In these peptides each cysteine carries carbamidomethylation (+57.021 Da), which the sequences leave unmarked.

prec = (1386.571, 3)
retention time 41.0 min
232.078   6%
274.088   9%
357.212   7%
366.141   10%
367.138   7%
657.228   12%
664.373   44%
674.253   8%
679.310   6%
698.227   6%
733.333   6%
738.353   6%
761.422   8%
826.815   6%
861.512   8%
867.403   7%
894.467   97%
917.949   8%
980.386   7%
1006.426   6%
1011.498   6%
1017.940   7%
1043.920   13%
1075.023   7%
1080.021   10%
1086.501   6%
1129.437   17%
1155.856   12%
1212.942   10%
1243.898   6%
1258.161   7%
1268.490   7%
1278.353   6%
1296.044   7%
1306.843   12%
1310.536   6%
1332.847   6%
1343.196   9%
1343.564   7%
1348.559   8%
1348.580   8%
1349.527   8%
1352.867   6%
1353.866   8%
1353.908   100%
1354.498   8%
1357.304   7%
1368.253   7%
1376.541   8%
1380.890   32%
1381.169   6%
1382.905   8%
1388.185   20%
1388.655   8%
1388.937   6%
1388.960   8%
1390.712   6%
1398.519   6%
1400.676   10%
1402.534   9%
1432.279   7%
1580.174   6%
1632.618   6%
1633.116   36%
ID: LKDLGHPVEEEDELES[Phospho]GDQEDEDDESEDPGKDLDHI
Estimated probability: 85%
Also possible: something unlisted 15%
Modifications: phosphorylation on S16
Matched intensity: 46%
Backbone bonds with an ion: 8 of 35
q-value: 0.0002
Protein: General vesicular transport factor p115 (USO1, O60763)
Location: 927-962
Precursor neutral mass: 4156.691 Da
Order taken from the database: L1-D3, L4-H6, V8-D12, E13-E15, G17-D24, E25-D28, P29-I36
Peak identities:
* 357.212 = b3
* 664.373 = b6
* 761.422 = b7
* 867.403 = b15++
* 894.467 = y8
* 1129.437 = y20++
* 1212.942 = y21++
* 1296.044 = b23-H3PO4++
* 1349.527 = y24-H3PO4++
* 1353.908 = precursor-H3PO4+++
* 1380.890 = precursor-NH3+++
* 1398.519 = y24++
* 1402.534 = b24++
* 1632.618 = b28++

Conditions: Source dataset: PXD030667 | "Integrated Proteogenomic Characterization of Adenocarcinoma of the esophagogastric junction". The sample under study is from Homo sapiens. Proteolysis: trypsin. Analysis was carried out on autoflex.